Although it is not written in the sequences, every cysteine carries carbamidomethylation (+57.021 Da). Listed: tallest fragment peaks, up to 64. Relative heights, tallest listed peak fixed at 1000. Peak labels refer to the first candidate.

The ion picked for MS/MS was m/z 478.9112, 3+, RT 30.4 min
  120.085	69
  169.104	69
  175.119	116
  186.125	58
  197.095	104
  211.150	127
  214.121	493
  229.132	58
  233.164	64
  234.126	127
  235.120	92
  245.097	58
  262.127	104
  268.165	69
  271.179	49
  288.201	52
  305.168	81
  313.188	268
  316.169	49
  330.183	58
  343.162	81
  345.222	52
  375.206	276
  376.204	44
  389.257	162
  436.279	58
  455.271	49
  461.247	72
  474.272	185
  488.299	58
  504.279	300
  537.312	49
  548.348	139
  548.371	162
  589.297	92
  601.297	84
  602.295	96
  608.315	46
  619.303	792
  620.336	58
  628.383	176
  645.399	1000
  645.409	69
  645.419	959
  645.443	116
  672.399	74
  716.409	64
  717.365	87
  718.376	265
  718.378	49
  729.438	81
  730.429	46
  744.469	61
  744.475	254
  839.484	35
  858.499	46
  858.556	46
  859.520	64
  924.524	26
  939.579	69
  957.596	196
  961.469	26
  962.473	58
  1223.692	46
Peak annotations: y1 175.119; y2 288.201; y3 389.257; y4 504.279; y5 619.303; y6 718.376; y8 961.469; b3 375.206; b4 474.272; b5 589.297; b6 717.365; y2-NH3 271.179; y3-H2O²⁺ 186.125; y5-H2O 601.297; b2-NH3 245.097; a2 234.126; int VDQ 343.162
Peptide: NFIVDQVDDTLR (99%)
Chemical formula: C62H99N17O22
Calculated monoisotopic mass: 1433.7151 Da
Mass error: -2.3 ppm
Matched intensity: 31%
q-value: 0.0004

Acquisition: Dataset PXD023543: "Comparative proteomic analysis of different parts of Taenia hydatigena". Origin (species): Taenia hydatigena. Cyst parts ground in liquid nitrogen with protease inhibitors, centrifuged, filtered; SDS-PAGE, gel bands in-gel digested; nanoLC-MS/MS on LTQ Orbitrap Velos, DDA top 8, HCD; Mascot search against Taenia solium database, iBAQ label-free quantification. Peptides were generated by digestion with trypsin.